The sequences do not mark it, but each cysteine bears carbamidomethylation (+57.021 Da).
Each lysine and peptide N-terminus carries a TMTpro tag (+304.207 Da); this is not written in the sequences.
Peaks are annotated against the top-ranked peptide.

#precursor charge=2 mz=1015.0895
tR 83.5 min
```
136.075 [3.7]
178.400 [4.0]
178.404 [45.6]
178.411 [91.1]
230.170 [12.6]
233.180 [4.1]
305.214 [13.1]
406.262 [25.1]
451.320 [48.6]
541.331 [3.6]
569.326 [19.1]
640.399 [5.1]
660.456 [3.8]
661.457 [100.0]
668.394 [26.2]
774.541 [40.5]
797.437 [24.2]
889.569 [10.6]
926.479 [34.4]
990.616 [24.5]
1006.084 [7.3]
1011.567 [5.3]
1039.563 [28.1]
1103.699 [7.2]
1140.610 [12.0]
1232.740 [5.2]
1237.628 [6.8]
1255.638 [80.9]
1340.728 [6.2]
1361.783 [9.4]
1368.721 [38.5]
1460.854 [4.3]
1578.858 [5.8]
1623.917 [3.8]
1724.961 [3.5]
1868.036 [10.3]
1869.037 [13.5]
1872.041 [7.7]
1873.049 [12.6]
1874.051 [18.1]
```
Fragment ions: 451.320 is y1 +K, 661.457 is y3 +PI, 774.541 is y4 +L, 889.569 is y5 +D, 990.616 is y6 +T, 1103.699 is y7 +I, 1232.740 is y8 +E, 1361.783 is y9 +E, 1460.854 is y10 +V, 1623.917 is y11 +Y, 406.262 is b1 +T, 569.326 is b2 +Y, 668.394 is b3 +V, 797.437 is b4 +E, 926.479 is b5 +E, 1039.563 is b6 +I, 1140.610 is b7 +T, 1255.638 is b8 +D, 1368.721 is b9 +L, 1578.858 is b11 +PI, 1237.628 is b8-H2O, 541.331 is a2, 640.399 is a3, 1011.567 is a6, 1340.728 is a9, 1006.084 is parent-H2O++, 136.075 is imm Y, 305.214 is intact tag
Sequences that fit:
  TYVEEITDLPIK [firm, 99%]
Modified residues: only the fixed ones
Molecular formula: C81[13C]14H155N15[15N]4O28
Mass error: +0.2 ppm
Share of listed intensity explained: 73%
Cleavages seen: 10 of 11
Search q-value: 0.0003
Protein: 26S proteasome non-ATPase regulatory subunit 12 (PSMD12, O00232)
Protein positions: 110-121
Protein's organism: Homo sapiens
Neutral mass: 2028.164 Da
Termini: one end was not made by the enzyme
Stretches of unproven order: P10-I11

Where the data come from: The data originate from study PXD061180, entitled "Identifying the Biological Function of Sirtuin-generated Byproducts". In terms of species, the sample is from Homo sapiens. Experimental condition: strain: HCT116; material: cell lysate; extract: soluble fraction after 48-58 °C heat gradient; multiplexed treatments: water control, O-acetyl-ADP-ribose, ADP-ribose, nicotinamide, NAD, AMP (1 mM each). The digest was prepared with trypsin. The measurements used Orbitrap Fusion Lumos as the mass spectrometer and HCD for fragmentation.